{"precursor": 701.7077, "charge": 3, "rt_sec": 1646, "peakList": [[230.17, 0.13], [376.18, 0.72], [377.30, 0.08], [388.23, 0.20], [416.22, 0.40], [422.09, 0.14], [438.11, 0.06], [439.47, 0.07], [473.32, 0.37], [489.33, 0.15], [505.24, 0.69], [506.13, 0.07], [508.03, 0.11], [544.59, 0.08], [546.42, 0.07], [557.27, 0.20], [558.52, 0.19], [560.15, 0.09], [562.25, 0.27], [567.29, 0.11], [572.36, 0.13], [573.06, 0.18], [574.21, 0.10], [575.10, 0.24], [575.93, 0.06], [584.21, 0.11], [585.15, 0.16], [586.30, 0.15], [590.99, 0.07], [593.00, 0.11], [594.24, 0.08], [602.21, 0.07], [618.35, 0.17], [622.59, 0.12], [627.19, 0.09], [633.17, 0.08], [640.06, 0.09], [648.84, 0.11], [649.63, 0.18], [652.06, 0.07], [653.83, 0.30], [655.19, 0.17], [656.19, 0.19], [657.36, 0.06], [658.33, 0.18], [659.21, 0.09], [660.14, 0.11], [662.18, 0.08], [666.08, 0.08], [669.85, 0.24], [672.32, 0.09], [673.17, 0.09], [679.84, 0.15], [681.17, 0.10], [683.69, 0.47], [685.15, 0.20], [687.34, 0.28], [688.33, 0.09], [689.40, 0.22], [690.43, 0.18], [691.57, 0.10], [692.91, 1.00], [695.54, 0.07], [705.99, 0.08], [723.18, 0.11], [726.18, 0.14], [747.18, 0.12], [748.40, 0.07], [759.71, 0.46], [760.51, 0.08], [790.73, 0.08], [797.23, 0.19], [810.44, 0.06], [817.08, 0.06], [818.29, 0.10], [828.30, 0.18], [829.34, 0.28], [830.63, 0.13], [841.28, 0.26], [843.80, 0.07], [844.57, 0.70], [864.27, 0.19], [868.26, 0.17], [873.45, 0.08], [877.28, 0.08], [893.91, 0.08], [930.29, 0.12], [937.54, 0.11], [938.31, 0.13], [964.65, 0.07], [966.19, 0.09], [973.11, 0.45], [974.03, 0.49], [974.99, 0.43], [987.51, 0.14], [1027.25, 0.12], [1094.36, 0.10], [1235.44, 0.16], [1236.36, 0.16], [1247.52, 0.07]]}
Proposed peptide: (+229.16)-GEPAAAAAPEAGASPVEK(+229.16) and a sodium ion in place of a proton (+21.982 Da), position not fixed by the fragments
Est. probability: 90%
Protein match: Myristoylated alanine-rich C-kinase substrate (MARCKS, P29966)
Location: 88-105
Species: Homo sapiens
Measured neutral mass: 2102.101 Da
Ions assigned: y1 (376.18), y16^2 (844.57), y8^2 (505.24), b2 (416.22), y11^2 (653.83), y12^2 (689.40), a2 (388.23), b17^2 or y6-NH3 (864.27), b7 (797.23), b5 (655.19), y10^2 (618.35), b8 (868.26), y10 (1235.44), b6 (726.18), y7 (938.31), y4 (723.18), b4 (584.21), b10 (1094.36), y1 M+1 (377.30), y5 (810.44)

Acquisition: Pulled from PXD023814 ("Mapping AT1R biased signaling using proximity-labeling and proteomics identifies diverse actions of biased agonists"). Material from Homo sapiens was analysed. Conditions of this sample: material: cells (streptavidin-enriched proximity-labeled proteins); genotype: doxycycline-inducible AT1R-APEX overexpression; extract: biotin-streptavidin enrichment; method: TMT multiplexed labeling, Orbitrap. enzyme=trypsin. Acquired with CID fragmentation. Expect fragment mass errors of up to 0.5 m/z.